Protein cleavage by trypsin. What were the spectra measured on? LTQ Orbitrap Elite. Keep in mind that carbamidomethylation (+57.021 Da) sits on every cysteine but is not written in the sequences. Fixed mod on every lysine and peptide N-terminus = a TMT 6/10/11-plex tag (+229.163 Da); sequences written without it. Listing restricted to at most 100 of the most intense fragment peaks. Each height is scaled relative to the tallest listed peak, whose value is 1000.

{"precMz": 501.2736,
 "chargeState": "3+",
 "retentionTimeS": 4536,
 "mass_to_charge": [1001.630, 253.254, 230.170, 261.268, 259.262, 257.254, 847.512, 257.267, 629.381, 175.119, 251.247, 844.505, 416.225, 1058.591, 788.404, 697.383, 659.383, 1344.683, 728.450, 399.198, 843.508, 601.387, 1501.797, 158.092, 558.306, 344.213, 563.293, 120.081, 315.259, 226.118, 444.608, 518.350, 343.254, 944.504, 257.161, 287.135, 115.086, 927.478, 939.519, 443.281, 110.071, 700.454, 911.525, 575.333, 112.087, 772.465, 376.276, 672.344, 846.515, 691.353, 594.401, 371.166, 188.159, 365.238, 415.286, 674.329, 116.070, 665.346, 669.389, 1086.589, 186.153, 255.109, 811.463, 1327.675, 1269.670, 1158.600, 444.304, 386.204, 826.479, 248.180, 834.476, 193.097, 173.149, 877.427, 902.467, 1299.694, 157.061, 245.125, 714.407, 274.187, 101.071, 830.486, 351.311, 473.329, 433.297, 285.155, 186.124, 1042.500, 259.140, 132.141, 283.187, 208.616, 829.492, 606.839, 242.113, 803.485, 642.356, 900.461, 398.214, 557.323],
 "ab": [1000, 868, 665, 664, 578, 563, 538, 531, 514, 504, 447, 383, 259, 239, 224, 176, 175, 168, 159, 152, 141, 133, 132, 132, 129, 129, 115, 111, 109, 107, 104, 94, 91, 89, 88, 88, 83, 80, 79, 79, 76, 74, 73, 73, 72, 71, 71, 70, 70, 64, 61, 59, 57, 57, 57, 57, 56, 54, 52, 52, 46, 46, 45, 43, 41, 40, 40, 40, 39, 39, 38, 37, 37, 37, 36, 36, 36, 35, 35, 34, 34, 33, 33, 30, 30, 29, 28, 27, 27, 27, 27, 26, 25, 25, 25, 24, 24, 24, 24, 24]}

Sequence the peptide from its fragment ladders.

Precursor (3+) at m/z 501.2736: neutral mass 1500.799 Da.

y ladder as read from the C-terminus, with water plus a proton (19.018) as the base:
y1 175.119: +156.101 = R
y ion 416.225: +241.106 = residues not identified by this step
y ion 563.293: +147.068 = F
y ion 691.353: +128.060 = Q
y ion 788.404: +97.051 = P
y ion 944.504: +156.100 = R
y ion 1158.600: +214.096 = a gap that could be D + V
The whole peptide (MH+) lies 343.21 above the last y ion, matching N with the terminal +229.16

b series, N-terminal residue first, counted from a proton (1.007):
b1 344.213: +343.206 = N with the terminal +229.16
b2 443.281: +99.068 = V
b3 558.306: +115.025 = D
b4 714.407: +156.101 = R
b5 811.463: +97.056 = P
b6 939.519: +128.056 = Q
b7 1086.589: +147.070 = F

Partial sequence: NVDRPQF(241.106 Da)R.

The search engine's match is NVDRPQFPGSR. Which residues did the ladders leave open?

PGS weighs 241.106, for the gap of 241.106.
The peptide's calculated mass is 1500.800 Da.

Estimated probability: 99%
Fragment annotation: Q immonium = 101.071, R-NH3 immonium = 112.087, F immonium = 120.081, y1-NH3+ = 158.092, y1+ = 175.119, y4++ = 208.616, whole tag = 230.170, PGS internal = 242.113, y2-NH3+ = 245.125, b1+ = 344.213, y4-H2O+ = 398.214, y4-NH3+ = 399.198, a2+ = 415.286, y4+ = 416.225, b2+ = 443.281, b3+ = 558.306, y5+ = 563.293, y6-NH3+ = 674.329, y6+ = 691.353, b4-NH3+ = 697.383, b4+ = 714.407, y7+ = 788.404, b5+ = 811.463, a6+ = 911.525, y8-NH3+ = 927.478, b6+ = 939.519, y8+ = 944.504, y9-NH3+ = 1042.500, a7+ = 1058.591, b7+ = 1086.589, y10+ = 1158.600, precursor+ = 1501.797